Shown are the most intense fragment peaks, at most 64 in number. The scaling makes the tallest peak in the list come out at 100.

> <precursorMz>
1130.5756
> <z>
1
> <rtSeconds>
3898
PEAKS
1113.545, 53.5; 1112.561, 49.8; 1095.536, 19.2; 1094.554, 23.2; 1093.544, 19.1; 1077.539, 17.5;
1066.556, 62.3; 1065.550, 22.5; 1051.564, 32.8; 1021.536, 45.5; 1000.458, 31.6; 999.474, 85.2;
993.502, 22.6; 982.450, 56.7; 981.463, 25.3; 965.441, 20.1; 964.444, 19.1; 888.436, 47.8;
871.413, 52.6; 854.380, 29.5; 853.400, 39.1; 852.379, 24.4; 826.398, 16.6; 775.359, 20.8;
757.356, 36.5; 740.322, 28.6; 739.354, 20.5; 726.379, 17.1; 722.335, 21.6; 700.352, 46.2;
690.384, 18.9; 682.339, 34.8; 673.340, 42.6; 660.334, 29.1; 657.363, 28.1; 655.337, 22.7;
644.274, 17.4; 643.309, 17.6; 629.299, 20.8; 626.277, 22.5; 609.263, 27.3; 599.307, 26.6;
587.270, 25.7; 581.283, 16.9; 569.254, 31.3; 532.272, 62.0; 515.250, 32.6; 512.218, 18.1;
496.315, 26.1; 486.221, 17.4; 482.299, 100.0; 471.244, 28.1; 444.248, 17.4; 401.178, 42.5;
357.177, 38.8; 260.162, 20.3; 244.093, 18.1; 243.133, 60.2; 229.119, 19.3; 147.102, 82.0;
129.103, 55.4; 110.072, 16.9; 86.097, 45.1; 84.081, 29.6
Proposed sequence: IELDQTGNQL
Posterior probability: 90%
PTMs: none; Monoisotopic mass: 1129.5615 Da; Precursor error: +6.0 ppm; Cleavages seen: 7 of 9; From protein: Microtubule-actin cross-linking factor 1, isoforms 6/7 (MACF1, O94854); Protein's organism: Homo sapiens; Order taken from the database: I1-E2, G7-N8
Ions assigned: [(999.47, "b(9)"), (532.27, "y(5)"), (243.13, "b(2)"), (982.45, "b(9)-NH3"), (1113.55, "parent-NH3"), (871.41, "b(8)"), (1112.56, "parent-H2O"), (888.44, "y(8)"), (700.35, "b(6)"), (86.10, "L/I immonium"), (401.18, "QTGN internal"), (853.40, "b(8)-H2O"), (357.18, "LDQ internal"), (757.36, "y(7)-H2O"), (682.34, "b(6)-H2O"), (515.25, "y(5)-NH3"), (1000.46, "y(9)-NH3"), (854.38, "b(8)-NH3"), (660.33, "y(6)"), (471.24, "b(4)"), (599.31, "b(5)"), (981.46, "b(9)-H2O"), (775.36, "y(7)"), (739.35, "b(7)-H2O"), (260.16, "y(2)"), (229.12, "LD internal"), (244.09, "DQ internal"), (643.31, "y(6)-NH3"), (486.22, "ELDQ internal"), (581.28, "b(5)-H2O")]

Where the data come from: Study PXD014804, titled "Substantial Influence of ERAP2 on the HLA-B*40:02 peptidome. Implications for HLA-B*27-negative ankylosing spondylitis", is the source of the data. This one is from Homo sapiens. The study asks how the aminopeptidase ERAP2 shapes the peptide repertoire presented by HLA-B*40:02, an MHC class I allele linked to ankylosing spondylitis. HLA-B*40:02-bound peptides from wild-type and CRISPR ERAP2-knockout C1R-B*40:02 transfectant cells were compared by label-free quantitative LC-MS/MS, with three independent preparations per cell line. Conditions of this sample: strain: HMy2.C1R transfected with HLA-B*40:02; material: B lymphoblastoid cells; extract: HLA class I-bound peptides (W6/32 immunoaffinity, acid elution). No protease digestion was performed before the peptides were measured. Acquisition details: instrument Q Exactive, fragmentation HCD.